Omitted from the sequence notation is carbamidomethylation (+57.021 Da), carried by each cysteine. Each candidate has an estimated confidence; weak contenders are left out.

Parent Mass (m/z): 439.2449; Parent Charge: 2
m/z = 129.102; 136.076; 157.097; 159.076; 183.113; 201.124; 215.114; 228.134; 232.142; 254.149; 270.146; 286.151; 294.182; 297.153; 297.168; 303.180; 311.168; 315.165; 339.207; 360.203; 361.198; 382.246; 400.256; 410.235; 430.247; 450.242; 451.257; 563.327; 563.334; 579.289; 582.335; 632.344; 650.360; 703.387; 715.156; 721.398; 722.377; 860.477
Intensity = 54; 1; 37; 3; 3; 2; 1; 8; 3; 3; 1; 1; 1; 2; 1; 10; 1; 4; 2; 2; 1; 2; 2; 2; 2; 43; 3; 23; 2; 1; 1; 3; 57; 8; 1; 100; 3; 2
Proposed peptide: GVASLFAGR (confidence 99%)
Mods: none
Theoretical neutral mass: 876.4818 Da
Share of listed intensity explained: 93%
Bond coverage: 7 of 8
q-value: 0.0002
Precursor neutral mass: 876.475 Da
Order taken from the database: G1-V2
Peak assignments: 232.142 -> y2, 303.180 -> y3, 450.242 -> y4, 563.327 -> y5, 650.360 -> y6, 721.398 -> y7, 361.198 -> y7^2, 157.097 -> b2, 228.134 -> b3, 315.165 -> b4, 703.387 -> b8, 215.114 -> y2-17, 286.151 -> y3-17, 632.344 -> y6-18, 297.153 -> b4-18, 410.235 -> b5-18, 129.102 -> a2, 430.247 -> precursor-18^2, 159.076 -> int. AS, 183.113 -> int. SL-18, 201.124 -> int. SL

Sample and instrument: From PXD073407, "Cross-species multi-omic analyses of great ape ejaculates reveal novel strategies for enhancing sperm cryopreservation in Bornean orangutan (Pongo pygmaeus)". Species listed for the study: Pan troglodytes and Pongo pygmaeus. Sample conditions: material: seminal plasma. The peptides result from digestion with trypsin. Acquisition was done on Orbitrap Fusion.